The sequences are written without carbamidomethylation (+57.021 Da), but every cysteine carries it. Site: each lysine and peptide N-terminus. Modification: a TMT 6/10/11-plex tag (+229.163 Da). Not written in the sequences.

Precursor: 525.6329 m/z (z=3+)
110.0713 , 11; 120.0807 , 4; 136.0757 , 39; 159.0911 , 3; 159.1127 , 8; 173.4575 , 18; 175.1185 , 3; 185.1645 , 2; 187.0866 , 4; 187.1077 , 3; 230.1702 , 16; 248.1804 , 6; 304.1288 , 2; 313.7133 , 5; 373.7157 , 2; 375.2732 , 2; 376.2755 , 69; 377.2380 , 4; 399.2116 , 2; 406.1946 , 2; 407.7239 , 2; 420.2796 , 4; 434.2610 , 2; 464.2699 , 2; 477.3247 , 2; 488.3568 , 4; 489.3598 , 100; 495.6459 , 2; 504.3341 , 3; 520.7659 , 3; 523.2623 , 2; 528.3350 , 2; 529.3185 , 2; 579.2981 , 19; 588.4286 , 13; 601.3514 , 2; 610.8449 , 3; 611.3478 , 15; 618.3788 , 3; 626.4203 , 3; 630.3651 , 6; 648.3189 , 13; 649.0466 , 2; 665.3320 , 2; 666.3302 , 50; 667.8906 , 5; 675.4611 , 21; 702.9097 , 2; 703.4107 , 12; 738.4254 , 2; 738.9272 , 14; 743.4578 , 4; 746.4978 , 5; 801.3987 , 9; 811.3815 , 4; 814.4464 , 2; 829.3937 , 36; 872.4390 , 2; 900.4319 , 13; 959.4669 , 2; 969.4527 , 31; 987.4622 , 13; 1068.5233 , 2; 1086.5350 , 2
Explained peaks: {"y1": 376.2755, "y2": 489.3598, "y3": 588.4286, "y4": 675.4611, "y5": 746.4978, "b1": 377.2380, "b2": 464.2699, "b3": 579.2981, "b4": 666.3302, "b5": 829.3937, "b6": 900.4319, "b7": 987.4622, "b8": 1086.5350, "b4-H2O": 648.3189, "b5-H2O": 811.3815, "b7-H2O": 969.4527, "b8-H2O": 1068.5233, "a5": 801.3987, "a6": 872.4390, "a7": 959.4669, "SV-CO internal": 159.1127, "SV internal": 187.1077, "immonium F": 120.0807, "immonium Y": 136.0757, "tag ion": 230.1702}
Assignment: FSDSYASVIK
Chance of being right: 99%
Not ruled out: n/a
Bonds covered: 9 of 9 | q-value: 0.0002 | Taxon: Homo sapiens

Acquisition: The material is from Homo sapiens. Recorded for this sample: material: sperm from semen; clinical group: normal. The protease here was trypsin. Run on Orbitrap Fusion, fragmented with HCD.